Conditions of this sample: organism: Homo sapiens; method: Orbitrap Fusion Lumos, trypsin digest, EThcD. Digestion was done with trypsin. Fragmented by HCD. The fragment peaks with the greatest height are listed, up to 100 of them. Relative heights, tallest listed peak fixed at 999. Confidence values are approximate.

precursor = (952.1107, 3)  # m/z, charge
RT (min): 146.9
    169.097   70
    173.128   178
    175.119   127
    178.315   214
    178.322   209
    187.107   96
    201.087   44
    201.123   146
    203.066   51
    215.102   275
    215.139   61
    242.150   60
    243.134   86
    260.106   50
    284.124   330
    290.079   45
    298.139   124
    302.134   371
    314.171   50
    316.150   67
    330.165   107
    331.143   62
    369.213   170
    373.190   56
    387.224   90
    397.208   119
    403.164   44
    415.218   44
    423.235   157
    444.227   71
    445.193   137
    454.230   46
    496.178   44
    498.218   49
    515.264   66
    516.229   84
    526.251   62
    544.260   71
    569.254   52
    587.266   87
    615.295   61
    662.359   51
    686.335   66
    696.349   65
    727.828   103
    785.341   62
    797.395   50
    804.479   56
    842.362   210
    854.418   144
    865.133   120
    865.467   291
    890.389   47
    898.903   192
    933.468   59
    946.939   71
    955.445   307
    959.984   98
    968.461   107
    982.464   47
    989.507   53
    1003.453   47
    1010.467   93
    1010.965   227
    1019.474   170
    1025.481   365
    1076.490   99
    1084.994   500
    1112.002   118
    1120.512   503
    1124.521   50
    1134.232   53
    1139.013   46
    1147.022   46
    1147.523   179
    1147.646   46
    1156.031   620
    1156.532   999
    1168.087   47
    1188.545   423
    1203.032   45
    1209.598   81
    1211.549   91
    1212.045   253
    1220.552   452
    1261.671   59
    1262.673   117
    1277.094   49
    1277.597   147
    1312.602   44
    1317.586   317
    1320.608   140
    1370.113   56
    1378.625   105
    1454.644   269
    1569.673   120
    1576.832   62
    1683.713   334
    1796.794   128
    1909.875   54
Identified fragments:
  1156.53 y20(2+) M+1
  1156.03 y20(2+)
  1120.51 y19(2+)
  1084.99 y18(2+)
  1220.55 y21(2+)
  1188.55 y10
  302.13 b3
  1025.48 y9
  1683.71 y14
  284.12 b3-H2O
  1317.59 y11
  955.45 y16(2+)
  215.10 b2
  1454.64 y12
  1212.05 y21-NH3(2+)
  1010.97 y17-NH3(2+)
  842.36 y14(2+)
  898.90 y15(2+)
  1147.52 y20-NH3(2+)
  173.13 internal SL-CO
  1019.47 y17(2+)
  423.24 y3
  201.12 internal SL
  854.42 y7
  1320.61 y23(2+)
  445.19 internal DSLE
  1796.79 y15
  175.12 y1
  298.14 internal DSL-H2O
  1569.67 y13
  397.21 b4-H2O
  1112.00 y19-NH3(2+)
  968.46 y8
  330.17 internal SLE
  727.83 y12(2+)
  1076.49 y18-NH3(2+)
  187.11 a2
  1010.47 y17-H2O(2+)
  1211.55 y21-H2O(2+)
  387.22 a4
  243.13 internal LE
  544.26 b5
  946.94 y16-NH3(2+)
  444.23 internal AMQL
  316.15 internal DSL
  686.34 b7
  696.35 y5
  331.14 internal AMQ
  526.25 b5-H2O
  785.34 y13(2+)
  215.14 internal LE-CO
  615.30 b6
  242.15 internal QL
  373.19 internal MQL
  1909.88 y16
  203.07 internal DS
  260.11 internal MQ
  797.40 y6
  314.17 internal LEA
  1277.09 y22(2+)
  890.39 y15-NH3(2+)
  1147.02 y20-H2O(2+)
  201.09 internal EA
  403.16 internal EAAM
  415.22 b4
  496.18 internal NDHE
Peptide: VDSLEAAMQLINDHEYGNGTC(cam)IFTR
Probability: 0.99
PTMs: carbamidomethylation on C21
Elemental formula: C121H188N34O42S2
Monoisotopic mass: 2853.3062 Da
Share of listed intensity explained: 80%
Bonds covered: 21 of 24
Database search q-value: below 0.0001
Neutral mass: 2853.310 Da
Residues the ladder does not order: V1-D2, C21-I22, F23-T24